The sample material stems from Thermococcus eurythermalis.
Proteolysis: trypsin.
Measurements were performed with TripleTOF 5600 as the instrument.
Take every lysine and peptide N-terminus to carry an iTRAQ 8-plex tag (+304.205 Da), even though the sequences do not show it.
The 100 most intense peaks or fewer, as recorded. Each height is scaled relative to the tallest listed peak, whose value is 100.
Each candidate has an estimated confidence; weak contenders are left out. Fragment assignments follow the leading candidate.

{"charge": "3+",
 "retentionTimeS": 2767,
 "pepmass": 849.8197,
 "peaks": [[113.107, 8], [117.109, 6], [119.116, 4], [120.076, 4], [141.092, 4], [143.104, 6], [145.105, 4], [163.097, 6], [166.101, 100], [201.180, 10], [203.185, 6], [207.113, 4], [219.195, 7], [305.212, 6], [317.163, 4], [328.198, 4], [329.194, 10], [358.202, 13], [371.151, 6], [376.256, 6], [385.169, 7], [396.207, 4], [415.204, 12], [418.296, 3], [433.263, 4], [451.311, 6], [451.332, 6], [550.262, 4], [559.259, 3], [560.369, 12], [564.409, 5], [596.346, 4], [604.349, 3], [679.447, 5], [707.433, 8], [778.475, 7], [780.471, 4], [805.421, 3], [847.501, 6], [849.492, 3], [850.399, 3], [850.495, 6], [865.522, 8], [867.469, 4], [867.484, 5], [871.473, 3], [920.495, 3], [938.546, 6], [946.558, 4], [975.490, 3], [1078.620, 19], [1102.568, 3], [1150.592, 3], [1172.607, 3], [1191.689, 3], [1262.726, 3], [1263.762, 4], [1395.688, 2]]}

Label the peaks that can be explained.
451.31 is y1 +K, 564.41 is y2 +L, 780.47 is y4 +TD, 938.55 is y6 +GT, 376.26 is b1 +A, 560.37 is b3 +LA, 707.43 is b4 +F, 778.48 is b5 +A, 865.52 is b6 +S, 1078.62 is b9 +VGG, 1191.69 is b10 +L, 1262.73 is b11 +A, 847.50 is b6-H2O, 946.56 is b7-H2O, 679.45 is a4, 305.21 is intact tag, 113.11 is tag reporter, 117.11 is tag reporter, 119.12 is tag reporter

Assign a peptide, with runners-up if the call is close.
{"ALAFASVGGLALAYGTTDLK": "99%"}

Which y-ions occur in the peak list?
y1, y2, y4 and y6.

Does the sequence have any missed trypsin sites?
None were missed.

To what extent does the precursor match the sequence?
The error is -7.7 ppm relative to the theoretical m/z of 849.8263.

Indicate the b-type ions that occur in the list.
b1, b3, b4, b5, b6, b9, b10 and b11.